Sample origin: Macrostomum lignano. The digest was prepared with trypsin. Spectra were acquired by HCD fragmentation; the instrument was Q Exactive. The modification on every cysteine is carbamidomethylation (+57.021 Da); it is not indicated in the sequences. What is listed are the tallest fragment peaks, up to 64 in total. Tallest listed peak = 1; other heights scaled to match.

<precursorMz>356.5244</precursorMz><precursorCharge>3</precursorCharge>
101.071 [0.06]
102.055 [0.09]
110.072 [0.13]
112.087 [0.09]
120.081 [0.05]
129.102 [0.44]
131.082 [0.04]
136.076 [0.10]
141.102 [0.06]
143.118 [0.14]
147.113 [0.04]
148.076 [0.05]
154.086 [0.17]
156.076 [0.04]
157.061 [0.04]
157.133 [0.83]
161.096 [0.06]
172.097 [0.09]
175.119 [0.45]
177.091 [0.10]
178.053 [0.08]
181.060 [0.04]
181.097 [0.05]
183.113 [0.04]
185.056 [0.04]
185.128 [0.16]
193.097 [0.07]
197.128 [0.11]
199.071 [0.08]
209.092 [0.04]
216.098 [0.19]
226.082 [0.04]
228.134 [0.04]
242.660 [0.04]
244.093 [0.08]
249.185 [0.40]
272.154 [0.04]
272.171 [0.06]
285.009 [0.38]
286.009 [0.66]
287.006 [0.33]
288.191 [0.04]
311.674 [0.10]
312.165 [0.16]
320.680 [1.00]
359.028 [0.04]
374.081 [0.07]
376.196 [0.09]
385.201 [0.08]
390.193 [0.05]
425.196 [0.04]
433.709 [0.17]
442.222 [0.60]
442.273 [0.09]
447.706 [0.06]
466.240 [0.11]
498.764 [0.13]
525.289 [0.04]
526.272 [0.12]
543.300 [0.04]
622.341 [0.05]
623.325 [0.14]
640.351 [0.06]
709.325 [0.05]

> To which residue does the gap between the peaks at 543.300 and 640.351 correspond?
Subtraction gives 97.051, which matches the residue mass of proline (P) (97.053).

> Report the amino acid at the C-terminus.
Arginine, i.e. R.

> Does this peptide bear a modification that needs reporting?
None.

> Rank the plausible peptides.
ALNEPPRDR
ID confidence: 99%

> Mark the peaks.
175.119 = y1, 543.300 = y4, 272.154 = y4^2, 640.351 = y5, 320.680 = y5^2, 385.201 = y6^2, 442.222 = y7^2, 498.764 = y8^2, 185.128 = b2, 525.289 = y4-H2O, 526.272 = y4-NH3, 622.341 = y5-H2O, 623.325 = y5-NH3, 311.674 = y5-H2O^2, 312.165 = y5-NH3^2, 376.196 = y6-H2O^2, 433.709 = y7-NH3^2, 157.133 = a2, 216.098 = internal-NE-CO, 226.082 = internal-NE-H2O, 228.134 = internal-LN, 244.093 = internal-NE, 466.240 = internal-PPRD, 102.055 = immonium E, 112.087 = immonium R-NH3

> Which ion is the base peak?
The peak at m/z 320.680 belongs to y5^2, i.e. the last 5 residues (PPRDR), charge 2+.

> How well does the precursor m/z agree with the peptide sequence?
Calculation gives m/z 356.5246, hence an error of -0.5 ppm.

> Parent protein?
Ribosomal_L11 domain-containing protein (A0A1I8F7Z6), residues 138 to 146 (other genes whose proteins hold it: 3).

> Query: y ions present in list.
y1, y4, y5, y6, y7 and y8.